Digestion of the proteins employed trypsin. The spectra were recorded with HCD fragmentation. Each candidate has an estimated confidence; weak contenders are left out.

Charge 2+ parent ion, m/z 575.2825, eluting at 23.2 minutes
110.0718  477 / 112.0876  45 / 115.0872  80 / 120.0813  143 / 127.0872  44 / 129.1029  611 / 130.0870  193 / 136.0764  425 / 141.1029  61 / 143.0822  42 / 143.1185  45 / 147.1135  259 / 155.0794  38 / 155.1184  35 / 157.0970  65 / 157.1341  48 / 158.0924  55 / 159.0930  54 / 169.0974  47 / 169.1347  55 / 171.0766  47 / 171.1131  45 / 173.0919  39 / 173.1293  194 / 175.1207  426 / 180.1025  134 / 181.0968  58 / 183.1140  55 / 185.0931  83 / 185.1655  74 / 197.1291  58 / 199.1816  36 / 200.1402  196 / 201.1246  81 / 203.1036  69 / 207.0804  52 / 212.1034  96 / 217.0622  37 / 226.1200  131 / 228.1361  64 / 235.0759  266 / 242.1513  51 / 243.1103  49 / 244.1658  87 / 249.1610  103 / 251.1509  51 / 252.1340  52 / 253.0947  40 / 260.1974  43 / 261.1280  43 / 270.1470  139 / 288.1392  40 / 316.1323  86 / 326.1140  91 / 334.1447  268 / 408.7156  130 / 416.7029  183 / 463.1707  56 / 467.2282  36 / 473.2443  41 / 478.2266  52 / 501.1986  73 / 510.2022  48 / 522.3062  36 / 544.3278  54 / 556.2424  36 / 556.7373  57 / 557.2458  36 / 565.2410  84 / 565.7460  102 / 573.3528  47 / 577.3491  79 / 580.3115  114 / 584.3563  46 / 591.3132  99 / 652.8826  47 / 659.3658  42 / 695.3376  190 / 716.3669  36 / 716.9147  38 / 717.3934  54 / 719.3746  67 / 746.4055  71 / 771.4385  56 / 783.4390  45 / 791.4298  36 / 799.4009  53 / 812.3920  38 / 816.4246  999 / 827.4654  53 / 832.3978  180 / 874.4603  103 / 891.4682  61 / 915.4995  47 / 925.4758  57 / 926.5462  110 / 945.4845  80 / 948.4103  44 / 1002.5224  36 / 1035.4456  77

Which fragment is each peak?
175.1207 → y1
478.2266 → y4
591.3132 → y5
719.3746 → y6
816.4246 → y7
408.7156 → y7(2+)
915.4995 → y8
1002.5224 → y9
235.0759 → b2
334.1447 → b3
158.0924 → y1-NH3
799.4009 → y7-NH3
171.0766 → b2-CH4SO
217.0622 → b2-H2O
270.1470 → b3-CH4SO
316.1323 → b3-H2O
207.0804 → a2
112.0876 → immonium R-NH3

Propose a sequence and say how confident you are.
{"M[+15.9949]SVPQLTSDR": "99%"}
Likely co-fragmented peptide: TTLHDLYER/2 at m/z 574.29, with b2 203.1036, y3 467.2282, y4 580.3115, y5 695.3376, y6 832.3978, y7 945.4845